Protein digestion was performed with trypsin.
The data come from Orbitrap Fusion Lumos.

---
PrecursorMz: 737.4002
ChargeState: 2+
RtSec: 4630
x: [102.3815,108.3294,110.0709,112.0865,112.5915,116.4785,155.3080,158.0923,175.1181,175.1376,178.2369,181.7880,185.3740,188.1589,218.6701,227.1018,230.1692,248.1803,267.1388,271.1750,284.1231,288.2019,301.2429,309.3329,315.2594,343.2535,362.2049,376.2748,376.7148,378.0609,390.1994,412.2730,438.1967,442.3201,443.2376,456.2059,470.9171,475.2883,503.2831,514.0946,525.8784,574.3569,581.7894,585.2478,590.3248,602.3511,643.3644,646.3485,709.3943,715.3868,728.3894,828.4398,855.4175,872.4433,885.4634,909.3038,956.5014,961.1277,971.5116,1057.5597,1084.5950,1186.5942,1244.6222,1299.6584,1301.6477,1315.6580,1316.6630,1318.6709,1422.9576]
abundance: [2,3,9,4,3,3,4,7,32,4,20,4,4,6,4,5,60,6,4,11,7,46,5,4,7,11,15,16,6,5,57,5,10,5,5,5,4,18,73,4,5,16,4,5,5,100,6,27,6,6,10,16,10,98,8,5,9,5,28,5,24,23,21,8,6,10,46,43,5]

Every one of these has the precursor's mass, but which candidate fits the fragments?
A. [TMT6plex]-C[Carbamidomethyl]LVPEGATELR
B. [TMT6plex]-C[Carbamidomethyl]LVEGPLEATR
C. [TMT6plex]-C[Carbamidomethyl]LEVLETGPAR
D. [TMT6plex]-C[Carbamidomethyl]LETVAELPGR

A
Matched b and y ions per candidate: 14 for A, 9 for B, 6 for C and 6 for D.

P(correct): 99%
Interpreted peaks: b3 (602.3511) | y8 (872.4433) | b2 (503.2831) | whole tag (230.1692) | b1 (390.1994) | y2 (288.2019) | y1 (175.1181) | y9 (971.5116) | y6 (646.3485) | y10 (1084.5950) | b9 (1186.5942) | a2 (475.2883) | a3 (574.3569) | b5 (828.4398) | a1 (362.2049) | y2-NH3 (271.1750) | precursor-H2O 2+ (728.3894) | y8-NH3 (855.4175) | b7 (956.5014) | b6 (885.4634) | y1-NH3 (158.0923) | PEG internal (284.1231) | PE internal (227.1018) | b8 (1057.5597) | PEGAT internal (456.2059) | PEGATE internal (585.2478) | imm. R-NH3 (112.0865)